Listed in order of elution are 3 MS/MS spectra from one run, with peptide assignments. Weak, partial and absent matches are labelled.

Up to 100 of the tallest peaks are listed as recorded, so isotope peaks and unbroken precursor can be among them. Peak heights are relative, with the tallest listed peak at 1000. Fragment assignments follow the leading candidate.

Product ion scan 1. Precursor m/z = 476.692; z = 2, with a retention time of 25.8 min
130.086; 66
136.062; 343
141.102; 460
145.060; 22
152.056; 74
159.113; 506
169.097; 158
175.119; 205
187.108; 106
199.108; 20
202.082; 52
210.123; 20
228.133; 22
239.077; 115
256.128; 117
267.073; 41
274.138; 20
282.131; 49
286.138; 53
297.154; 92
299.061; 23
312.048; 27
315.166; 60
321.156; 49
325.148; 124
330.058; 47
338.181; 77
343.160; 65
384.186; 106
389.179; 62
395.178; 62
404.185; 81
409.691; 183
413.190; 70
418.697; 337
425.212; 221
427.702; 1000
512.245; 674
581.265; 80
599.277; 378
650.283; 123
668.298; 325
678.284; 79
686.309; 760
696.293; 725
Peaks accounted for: 175.119 (y(1) +R), 338.181 (y(2) +Y), 425.212 (y(3) +S), 512.245 (y(4) +S), 599.277 (y(5) +S), 686.309 (y(6) +S), 267.073 (b(2) +S[+79.9663]V), 321.156 (y(2)-NH3), 581.265 (y(5)-H2O), 668.298 (y(6)-H2O), 384.186 (y(7)-H2O²⁺), 169.097 (b(2)-H3PO4), 256.128 (b(3)-H3PO4), 343.160 (b(4)-H3PO4), 239.077 (a(2)), 427.702 (p-H3PO4²⁺), 159.113 (internal VS-CO), 187.108 (internal VS), 274.138 (internal VSS)
Leading candidate: S[+79.9663]VSSSSYR [high]
Bonds covered: 6 of 7

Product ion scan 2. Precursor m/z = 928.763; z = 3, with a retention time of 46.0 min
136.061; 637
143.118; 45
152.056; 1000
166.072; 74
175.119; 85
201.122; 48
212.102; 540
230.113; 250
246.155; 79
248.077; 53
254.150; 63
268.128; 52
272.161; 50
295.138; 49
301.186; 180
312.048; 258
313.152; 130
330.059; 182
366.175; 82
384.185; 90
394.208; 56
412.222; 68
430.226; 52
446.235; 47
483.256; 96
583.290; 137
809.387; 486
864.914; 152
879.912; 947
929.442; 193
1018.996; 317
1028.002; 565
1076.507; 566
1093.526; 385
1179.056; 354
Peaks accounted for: 175.119 (y(1) +R), 246.155 (y(2) +A), 446.235 (y(4) +AE), 583.290 (y(5) +H), 809.387 (y(7) +PE), 230.113 (b(3) +ASA), 430.226 (b(5) +VT), 1076.507 (y(10)-H3PO4), 1028.002 (y(20)-H3PO4²⁺), 1093.526 (y(21)-H3PO4²⁺), 212.102 (b(3)-H2O), 412.222 (b(5)-H2O), 483.256 (b(6)-H2O), 201.122 (internal VT), 254.150 (internal AVT-H2O), 272.161 (internal AVT)
Leading candidate: ASAVTAMGQLSSQGLHAPTS[+79.9663]PEHAEAR [medium]; alternatively ASAVTAMGQLSSQGLHAPT[+79.9663]SPEHAEAR [very low]

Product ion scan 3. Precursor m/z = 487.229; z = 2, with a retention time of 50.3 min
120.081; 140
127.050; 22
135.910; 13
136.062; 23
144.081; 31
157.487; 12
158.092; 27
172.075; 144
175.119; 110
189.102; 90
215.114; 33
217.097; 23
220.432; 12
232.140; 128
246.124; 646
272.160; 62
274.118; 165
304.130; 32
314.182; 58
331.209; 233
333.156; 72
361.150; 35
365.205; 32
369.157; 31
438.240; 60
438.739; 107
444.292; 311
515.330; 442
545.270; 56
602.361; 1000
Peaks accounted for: 175.119 (y(1) +R), 232.140 (y(2) +G), 331.209 (y(3) +V), 444.292 (y(4) +L), 515.330 (y(5) +A), 602.361 (y(6) +S), 158.092 (y(1)-NH3), 215.114 (y(2)-NH3), 314.182 (y(3)-NH3), 127.050 (b(2)-H3PO4), 274.118 (b(3)-H3PO4), 361.150 (b(4)-H3PO4), 545.270 (b(6)-H3PO4), 438.240 (p-H3PO4²⁺), 272.160 (internal SAL), 120.081 (immonium F)
Leading candidate: GS[+79.9663]FSALVGR [high]
Bonds covered: 6 of 8

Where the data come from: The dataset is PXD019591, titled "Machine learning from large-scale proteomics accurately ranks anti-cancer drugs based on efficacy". Derived from Homo sapiens. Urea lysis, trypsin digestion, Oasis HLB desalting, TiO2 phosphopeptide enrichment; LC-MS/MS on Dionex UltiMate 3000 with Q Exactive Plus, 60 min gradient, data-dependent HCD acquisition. Sample details: material: cancer cell line. Digestion enzyme: trypsin. The measurements were made on Q Exactive Plus.